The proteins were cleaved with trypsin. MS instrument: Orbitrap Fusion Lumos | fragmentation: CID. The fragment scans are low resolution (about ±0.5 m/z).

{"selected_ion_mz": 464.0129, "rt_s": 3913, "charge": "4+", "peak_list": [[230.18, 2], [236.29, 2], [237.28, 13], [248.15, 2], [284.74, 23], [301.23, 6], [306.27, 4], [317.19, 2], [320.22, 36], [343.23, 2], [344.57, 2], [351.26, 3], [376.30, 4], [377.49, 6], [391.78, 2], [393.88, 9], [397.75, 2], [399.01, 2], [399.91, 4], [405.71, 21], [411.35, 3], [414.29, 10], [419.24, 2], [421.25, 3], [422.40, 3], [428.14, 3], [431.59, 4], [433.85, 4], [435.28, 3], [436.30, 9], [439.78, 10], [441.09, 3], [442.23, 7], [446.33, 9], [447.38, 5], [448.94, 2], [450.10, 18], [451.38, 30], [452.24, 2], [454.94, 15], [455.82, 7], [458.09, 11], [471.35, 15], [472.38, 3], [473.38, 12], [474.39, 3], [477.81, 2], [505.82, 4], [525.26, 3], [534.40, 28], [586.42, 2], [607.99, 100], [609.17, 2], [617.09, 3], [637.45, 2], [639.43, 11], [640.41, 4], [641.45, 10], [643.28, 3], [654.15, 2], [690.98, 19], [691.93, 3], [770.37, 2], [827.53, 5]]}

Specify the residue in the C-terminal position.
Lysine, written K.

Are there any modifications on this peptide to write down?
Yes, report a TMT 6/10/11-plex tag on the N-terminus and a TMT 6/10/11-plex tag on K13.

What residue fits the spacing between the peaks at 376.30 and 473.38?
The interval measures 97.08 and matches proline (P), residue mass 97.05.

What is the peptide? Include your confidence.
(+229.16)-IQPAFGADHDVPK(+229.16), confident, 99%

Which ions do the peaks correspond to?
{"237.28": "y2²⁺", "284.74": "b3²⁺", "320.22": "b4²⁺", "376.30": "y1", "393.88": "b5²⁺", "405.71": "y9³⁺", "458.09": "b7²⁺", "471.35": "b2", "472.38": "b2 iso1", "473.38": "y2", "474.39": "y2 iso1", "505.82": "y7²⁺", "534.40": "y8²⁺", "607.99": "y9²⁺", "639.43": "b4", "640.41": "b4 iso1", "641.45": "b10²⁺", "690.98": "b11²⁺"}

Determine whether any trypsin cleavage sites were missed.
No missed sites.

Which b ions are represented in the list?
b2, b3, b4, b5, b7, b10 and b11.

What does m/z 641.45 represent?
The peak at m/z 641.45 is assigned to b10²⁺, which represents the first 10 residues (IQPAFGADHD), charge 2+.